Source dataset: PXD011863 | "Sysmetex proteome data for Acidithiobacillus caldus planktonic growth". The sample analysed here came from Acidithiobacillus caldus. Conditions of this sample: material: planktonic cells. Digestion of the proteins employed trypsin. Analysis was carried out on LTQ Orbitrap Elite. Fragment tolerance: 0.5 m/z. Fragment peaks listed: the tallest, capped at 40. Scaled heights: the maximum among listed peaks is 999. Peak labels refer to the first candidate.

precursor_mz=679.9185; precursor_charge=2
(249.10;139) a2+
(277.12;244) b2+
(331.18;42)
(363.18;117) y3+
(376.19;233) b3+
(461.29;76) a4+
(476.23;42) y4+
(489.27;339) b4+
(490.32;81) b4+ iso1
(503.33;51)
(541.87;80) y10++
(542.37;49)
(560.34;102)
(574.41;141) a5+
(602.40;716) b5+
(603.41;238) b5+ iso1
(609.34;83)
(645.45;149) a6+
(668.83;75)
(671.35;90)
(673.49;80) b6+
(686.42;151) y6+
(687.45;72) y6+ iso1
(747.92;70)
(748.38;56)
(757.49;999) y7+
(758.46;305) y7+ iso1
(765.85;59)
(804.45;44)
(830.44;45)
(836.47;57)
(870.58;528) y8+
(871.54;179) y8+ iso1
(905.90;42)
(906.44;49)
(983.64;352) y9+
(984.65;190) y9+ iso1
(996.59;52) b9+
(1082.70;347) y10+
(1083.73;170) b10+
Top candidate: YLVLLAPIISEK
How sure: 99%
Modifications: none
Formula: C66H111N13O17
Theoretical neutral mass: 1357.8221 Da
Error: +0.3 ppm
Matched intensity: 87%
Backbone bonds with an ion: 8 of 11
Source protein: Large ribosomal subunit protein uL23 (rplW, A0A1E7YQY7)
Order taken from the database: Y1-L2, P7-I8, E11-K12